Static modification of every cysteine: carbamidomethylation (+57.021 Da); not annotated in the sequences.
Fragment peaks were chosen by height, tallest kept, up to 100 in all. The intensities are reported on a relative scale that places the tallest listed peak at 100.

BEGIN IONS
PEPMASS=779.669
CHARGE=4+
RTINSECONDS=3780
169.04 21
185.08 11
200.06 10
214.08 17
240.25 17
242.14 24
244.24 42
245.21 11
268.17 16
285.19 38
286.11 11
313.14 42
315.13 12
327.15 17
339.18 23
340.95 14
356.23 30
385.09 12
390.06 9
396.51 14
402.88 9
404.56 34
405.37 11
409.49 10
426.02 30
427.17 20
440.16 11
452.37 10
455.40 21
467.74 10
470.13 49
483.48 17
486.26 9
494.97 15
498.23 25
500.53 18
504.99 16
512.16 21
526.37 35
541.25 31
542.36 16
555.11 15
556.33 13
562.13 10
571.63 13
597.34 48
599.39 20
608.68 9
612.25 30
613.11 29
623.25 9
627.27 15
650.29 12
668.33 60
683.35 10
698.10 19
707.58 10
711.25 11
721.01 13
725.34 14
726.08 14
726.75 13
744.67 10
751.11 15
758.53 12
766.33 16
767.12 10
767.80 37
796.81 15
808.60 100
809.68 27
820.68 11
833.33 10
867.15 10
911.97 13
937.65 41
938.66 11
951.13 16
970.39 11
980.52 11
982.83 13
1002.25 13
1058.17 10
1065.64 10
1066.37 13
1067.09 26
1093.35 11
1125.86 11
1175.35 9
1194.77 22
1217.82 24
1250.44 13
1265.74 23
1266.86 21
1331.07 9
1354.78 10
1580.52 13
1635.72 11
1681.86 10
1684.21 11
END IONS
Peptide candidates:
1) AVAAAAAAAVTPAAIAAATTTLAQEEPVAAPEPK isolated at M+1 [high]
Modifications: none | Elemental formula: C137H228N36O46 | Monoisotopic mass: 3113.6608 Da | Intensity explained: 37% | Species: Homo sapiens | Measured neutral mass: 3114.647 Da (M+1 peak)
Fragment annotation:
242.14	b3
244.24	y2
313.14	b4
452.37	y4-H2O
455.40	b6
470.13	y4
526.37	b7
541.25	y5
597.34	b8
612.25	y6
668.33	b9
767.80	b19++ or b10
808.60	y8
809.68	y8 13C
937.65	y9
938.66	y9 13C
1194.77	y11
1265.74	y12
1266.86	y12 13C
1331.07	y28++
1681.86	y16

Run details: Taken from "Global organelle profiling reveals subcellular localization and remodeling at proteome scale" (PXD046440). Species listed for the study: Homo sapiens and Human coronavirus OC43. The digest was prepared with trypsin. Run on Orbitrap Fusion Lumos, fragmented with HCD. The fragment scans are low resolution (about ±0.5 m/z).